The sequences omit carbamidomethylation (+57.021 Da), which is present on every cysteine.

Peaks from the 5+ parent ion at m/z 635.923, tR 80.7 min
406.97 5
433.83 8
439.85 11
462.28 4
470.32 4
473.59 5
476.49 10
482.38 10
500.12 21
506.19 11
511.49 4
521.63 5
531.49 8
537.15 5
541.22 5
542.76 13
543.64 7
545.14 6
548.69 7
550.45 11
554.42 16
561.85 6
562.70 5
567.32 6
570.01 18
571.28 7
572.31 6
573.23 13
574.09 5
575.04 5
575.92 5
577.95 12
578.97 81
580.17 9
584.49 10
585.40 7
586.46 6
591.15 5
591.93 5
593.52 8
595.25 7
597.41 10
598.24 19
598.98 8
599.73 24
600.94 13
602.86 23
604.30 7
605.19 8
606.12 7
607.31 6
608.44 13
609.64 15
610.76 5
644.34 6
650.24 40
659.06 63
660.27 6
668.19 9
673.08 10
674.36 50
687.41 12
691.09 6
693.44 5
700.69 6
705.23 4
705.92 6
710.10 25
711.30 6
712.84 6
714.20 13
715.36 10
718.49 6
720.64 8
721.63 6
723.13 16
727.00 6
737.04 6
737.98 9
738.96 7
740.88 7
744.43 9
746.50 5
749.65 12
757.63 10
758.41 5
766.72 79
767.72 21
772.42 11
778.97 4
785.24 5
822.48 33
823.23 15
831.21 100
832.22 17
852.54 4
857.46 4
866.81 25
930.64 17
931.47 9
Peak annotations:
mz,ion
462.28,y4
578.97,y11++
659.06,y12++
674.36,b18+++
710.10,b13++
766.72,b14++
823.23,y15++
831.21,b15++
930.64,b17++
Matches:
  VVRFDKLPGFGDSIEAQCGTSVNVHSSLR	high
PTMs: only the fixed ones | Elemental formula: C137H219N41O44S | Share of listed intensity explained: 33% | Bond coverage: 6 of 28 | Measured neutral mass: 3174.579 Da

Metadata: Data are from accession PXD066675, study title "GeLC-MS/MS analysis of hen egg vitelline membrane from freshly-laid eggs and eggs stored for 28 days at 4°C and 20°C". The sample was sourced from Gallus gallus. Sample details: strain: Lohmann Tradition laying hens; material: egg vitelline membrane; time: 28 days storage; treatment: storage at 4 °C. The proteins were cleaved with trypsin. MS used: LTQ Orbitrap Velos. Expect fragment mass errors of up to 0.5 m/z.